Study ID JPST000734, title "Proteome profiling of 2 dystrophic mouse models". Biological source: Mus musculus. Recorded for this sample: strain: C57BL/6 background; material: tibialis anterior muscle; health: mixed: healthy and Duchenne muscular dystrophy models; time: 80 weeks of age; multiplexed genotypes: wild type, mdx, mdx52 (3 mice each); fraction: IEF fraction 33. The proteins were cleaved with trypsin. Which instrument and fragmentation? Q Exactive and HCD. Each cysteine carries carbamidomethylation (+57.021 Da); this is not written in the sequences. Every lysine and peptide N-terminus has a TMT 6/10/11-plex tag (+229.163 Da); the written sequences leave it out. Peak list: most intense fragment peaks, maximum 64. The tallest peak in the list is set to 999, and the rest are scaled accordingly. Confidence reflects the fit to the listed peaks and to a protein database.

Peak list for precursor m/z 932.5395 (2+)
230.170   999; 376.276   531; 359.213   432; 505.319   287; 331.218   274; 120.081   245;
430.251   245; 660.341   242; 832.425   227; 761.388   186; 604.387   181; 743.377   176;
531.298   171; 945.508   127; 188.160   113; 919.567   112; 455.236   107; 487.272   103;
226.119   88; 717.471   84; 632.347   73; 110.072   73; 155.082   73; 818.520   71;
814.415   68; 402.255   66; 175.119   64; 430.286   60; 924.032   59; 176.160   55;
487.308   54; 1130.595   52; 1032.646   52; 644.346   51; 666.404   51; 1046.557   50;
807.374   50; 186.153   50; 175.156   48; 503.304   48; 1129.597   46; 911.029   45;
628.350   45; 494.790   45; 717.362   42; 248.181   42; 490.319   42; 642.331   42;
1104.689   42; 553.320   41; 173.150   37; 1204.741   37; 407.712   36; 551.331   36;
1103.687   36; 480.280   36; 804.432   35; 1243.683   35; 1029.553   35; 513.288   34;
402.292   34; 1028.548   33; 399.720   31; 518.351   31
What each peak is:
  376.276 y1
  505.319 y2
  604.387 y3
  717.471 y4
  818.520 y5
  919.567 y6
  1032.646 y7
  1103.687 y8
  1204.741 y9
  359.213 b1
  430.251 b2
  531.298 b3
  660.341 b4
  761.388 b5
  832.425 b6
  945.508 b7
  1046.557 b8
  487.308 y2-H2O
  513.288 b3-H2O
  642.331 b4-H2O
  743.377 b5-H2O
  814.415 b6-H2O
  1028.548 b8-H2O
  1129.597 b9-H2O
  331.218 a1
  402.255 a2
  503.304 a3
  632.347 a4
  804.432 a6
  924.032 p-NH3 2+
  230.170 intact tag
  1029.553 b8-H2O isotope
  1104.689 y8 isotope
  1130.595 b9-H2O isotope
Match: EATETALTTLVEK
Est. probability: 99%
Alternatives: nothing close
Precursor mass error: +2.0 ppm | Intensity explained: 74% | Organism: Mus musculus | Termini: one end was not made by the enzyme | Order taken from the database: none